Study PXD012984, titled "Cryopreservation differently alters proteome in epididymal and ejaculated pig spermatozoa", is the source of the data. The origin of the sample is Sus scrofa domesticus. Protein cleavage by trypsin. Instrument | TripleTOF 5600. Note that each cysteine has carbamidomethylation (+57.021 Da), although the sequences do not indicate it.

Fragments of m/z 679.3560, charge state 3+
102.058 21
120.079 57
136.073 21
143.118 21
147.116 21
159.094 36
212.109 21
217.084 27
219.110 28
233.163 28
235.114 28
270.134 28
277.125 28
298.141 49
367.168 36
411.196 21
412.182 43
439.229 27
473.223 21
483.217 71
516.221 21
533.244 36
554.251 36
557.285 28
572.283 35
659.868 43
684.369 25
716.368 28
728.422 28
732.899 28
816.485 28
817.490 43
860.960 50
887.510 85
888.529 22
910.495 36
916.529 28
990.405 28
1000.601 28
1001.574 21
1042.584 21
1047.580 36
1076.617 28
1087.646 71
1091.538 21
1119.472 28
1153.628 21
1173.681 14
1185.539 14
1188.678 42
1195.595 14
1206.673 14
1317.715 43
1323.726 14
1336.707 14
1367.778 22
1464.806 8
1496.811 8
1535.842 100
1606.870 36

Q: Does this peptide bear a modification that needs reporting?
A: None to report.

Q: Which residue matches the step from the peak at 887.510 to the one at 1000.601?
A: A difference of 113.091 is observed; it matches leucine or isoleucine (L/I), residue mass 113.084.

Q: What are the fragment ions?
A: y7 at 816.485; y8 at 887.510; y9 at 1000.601; y10 at 1087.646; y11 at 1188.678; y12 at 1317.715; y13 at 1464.806; y13++ at 732.899; y14 at 1535.842; y15 at 1606.870; y16++ at 860.960; y17++ at 910.495; b2 at 217.084; b3-H2O at 298.141; b4-H2O at 412.182; b5-H2O at 483.217; b6-H2O at 554.251; F immonium at 120.079

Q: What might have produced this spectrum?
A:
  ESVNAAFETSLAEGLKLEK | 99%

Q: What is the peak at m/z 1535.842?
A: m/z 1535.842 corresponds to y14, i.e. the last 14 residues (AFETSLAEGLKLEK), charge 1+.

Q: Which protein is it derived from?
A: Enoyl-CoA hydratase, mitochondrial (A0A8D0VUG3), residues 280 to 298 (not unique: other genes encoding it, 7).

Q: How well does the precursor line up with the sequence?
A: Since the calculated m/z is 679.3564, the error works out to -0.6 ppm.

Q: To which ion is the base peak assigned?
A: m/z 1535.842 represents y14, namely the last 14 residues (AFETSLAEGLKLEK), charge 1+.